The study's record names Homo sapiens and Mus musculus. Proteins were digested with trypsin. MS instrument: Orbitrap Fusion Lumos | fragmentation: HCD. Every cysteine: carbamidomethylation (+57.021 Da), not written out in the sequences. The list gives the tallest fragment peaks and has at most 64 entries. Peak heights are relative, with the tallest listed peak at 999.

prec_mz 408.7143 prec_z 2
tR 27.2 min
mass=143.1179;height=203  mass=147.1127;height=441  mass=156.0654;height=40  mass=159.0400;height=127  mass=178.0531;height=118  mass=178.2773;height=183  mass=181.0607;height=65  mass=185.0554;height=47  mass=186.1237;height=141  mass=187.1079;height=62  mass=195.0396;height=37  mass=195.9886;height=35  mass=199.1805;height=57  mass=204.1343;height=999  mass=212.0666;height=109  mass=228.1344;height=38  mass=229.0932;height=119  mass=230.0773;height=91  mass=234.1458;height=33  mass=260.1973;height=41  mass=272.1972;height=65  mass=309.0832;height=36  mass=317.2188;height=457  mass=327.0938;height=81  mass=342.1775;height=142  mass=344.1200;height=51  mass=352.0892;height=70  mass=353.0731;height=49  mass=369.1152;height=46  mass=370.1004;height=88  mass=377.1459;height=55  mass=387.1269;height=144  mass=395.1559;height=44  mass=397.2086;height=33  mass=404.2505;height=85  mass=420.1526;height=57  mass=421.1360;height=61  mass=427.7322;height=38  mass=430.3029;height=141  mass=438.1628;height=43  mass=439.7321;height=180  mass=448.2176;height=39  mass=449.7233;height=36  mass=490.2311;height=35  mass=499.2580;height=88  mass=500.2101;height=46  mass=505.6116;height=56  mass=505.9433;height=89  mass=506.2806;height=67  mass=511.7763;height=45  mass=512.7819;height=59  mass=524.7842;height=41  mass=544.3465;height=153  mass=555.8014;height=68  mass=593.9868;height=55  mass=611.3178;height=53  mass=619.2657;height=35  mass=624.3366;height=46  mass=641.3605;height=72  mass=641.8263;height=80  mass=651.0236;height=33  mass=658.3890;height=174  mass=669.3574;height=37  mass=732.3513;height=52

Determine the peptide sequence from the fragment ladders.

For precursor m/z 408.7143 and charge 2+: neutral mass 815.414 Da.

y series, reading in from the C-terminus, initial value water plus a proton (19.018):
y1 147.1127: +128.0949 = K
y2 204.1343: +57.0216 = G
y3 317.2188: +113.0845 = L/I
y4 430.3029: +113.0841 = L/I
y5 544.3465: +114.0436 = N
y6 658.3890: +114.0425 = N
End of the y ladder to MH+: 158.03 = D with the terminal +43.01

From a start of one proton (1.007), the b ions read from the N-terminal end:
b1 159.0400: +158.0327 = D with the terminal +43.01
b3 387.1269: +228.0869 = a gap that could be M + P, or N + N
b4 500.2101: +113.0832 = L/I
From the last b ion up to MH+ less water: 298.20 = an unresolved gap

Peptide matched to the spectrum: (+43.01)-DNNLLGK, computed mass 815.414 Da. The masses do not tell L from I, so that choice is not read from the ladders.

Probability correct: 90%
Peak identities: 147.1127: y1, 159.0400: b1, 186.1237: y2-18, 187.1079: y2-17, 204.1343: y2, 228.1344: NL internal, 229.0932: NN internal, 317.2188: y3, 342.1775: NNL internal, 369.1152: b3-18, 370.1004: b3-17, 387.1269: b3, 430.3029: y4, 500.2101: b4, 544.3465: y5, 641.3605: y6-17, 658.3890: y6